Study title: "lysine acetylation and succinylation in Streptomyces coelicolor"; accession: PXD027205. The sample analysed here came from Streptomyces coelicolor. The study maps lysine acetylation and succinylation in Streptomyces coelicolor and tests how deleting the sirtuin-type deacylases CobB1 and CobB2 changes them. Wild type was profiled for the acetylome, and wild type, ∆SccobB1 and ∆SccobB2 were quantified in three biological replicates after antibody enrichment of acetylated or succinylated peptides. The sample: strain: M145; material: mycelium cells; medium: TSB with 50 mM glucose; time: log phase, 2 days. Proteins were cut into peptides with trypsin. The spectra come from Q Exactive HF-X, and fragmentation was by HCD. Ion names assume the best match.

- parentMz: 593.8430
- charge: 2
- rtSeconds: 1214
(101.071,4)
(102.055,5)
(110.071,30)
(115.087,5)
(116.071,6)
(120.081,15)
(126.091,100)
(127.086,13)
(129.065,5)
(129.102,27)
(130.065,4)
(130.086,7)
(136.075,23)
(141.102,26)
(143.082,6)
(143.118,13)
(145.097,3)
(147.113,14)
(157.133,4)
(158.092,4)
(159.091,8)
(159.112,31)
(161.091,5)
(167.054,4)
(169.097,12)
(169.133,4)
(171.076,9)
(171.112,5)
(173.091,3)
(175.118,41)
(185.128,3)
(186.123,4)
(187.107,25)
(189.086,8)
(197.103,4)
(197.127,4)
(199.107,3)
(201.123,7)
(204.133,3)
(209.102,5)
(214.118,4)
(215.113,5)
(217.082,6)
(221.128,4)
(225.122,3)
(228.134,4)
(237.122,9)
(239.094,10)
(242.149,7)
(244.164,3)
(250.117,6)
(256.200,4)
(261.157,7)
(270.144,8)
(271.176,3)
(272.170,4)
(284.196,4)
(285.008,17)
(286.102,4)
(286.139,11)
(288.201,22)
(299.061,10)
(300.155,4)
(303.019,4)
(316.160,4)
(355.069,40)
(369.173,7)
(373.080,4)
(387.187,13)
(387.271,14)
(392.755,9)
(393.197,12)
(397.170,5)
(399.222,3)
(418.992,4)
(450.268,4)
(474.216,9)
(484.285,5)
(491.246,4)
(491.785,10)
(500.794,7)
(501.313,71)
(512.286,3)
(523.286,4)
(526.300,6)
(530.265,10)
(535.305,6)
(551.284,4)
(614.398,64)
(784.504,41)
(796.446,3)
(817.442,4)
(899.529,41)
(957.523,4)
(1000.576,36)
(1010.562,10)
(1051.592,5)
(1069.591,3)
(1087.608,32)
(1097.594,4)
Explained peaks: {"y(1) +R": 175.118, "y(2) +L": 288.201, "y(3) +V": 387.271, "y(4) +N": 501.313, "y(5) +I": 614.398, "y(6) +K(+42.01)": 784.504, "y(6)++": 392.755, "y(7) +D": 899.529, "y(7)++": 450.268, "y(8) +T": 1000.576, "y(8)++": 500.794, "y(9) +S": 1087.608, "b(2) +VS": 187.107, "y(1)-NH3": 158.092, "y(2)-NH3": 271.176, "y(4)-NH3": 484.285, "y(8)-H2O++": 491.785, "y(9)-H2O": 1069.591, "y(9)-H2O++": 535.305, "b(2)-H2O": 169.097, "b(3)-H2O": 270.144, "a(2)": 159.112, "int ST-CO": 161.091, "int ST-H2O": 171.076, "int NV-CO": 186.123, "int ST": 189.086, "int NV": 214.118, "int TD": 217.082, "int IN": 228.134, "int K(+42.01)I-CO": 256.200, "int K(+42.01)I": 284.196, "int DK(+42.01)": 286.139, "int TDK(+42.01)-H2O": 369.173, "int TDK(+42.01)": 387.187, "int DK(+42.01)I": 399.222, "int STDK(+42.01)": 474.216, "imm(K(ac)-NH3)": 126.091, "imm(K(ac))": 143.118}
What it could be:
* VSTDK(+42.01)INVLR: near certain, 99%
Modifications: acetylation on K5
Monoisotopic mass: 1185.6717 Da
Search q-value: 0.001
Protein: Cystathionine beta-synthase (SCO3077, Q9KZ71)
Protein positions: 98-107
Taxon: Streptomyces coelicolor
Observed mass: 1185.671 Da
Residues the ladder does not order: none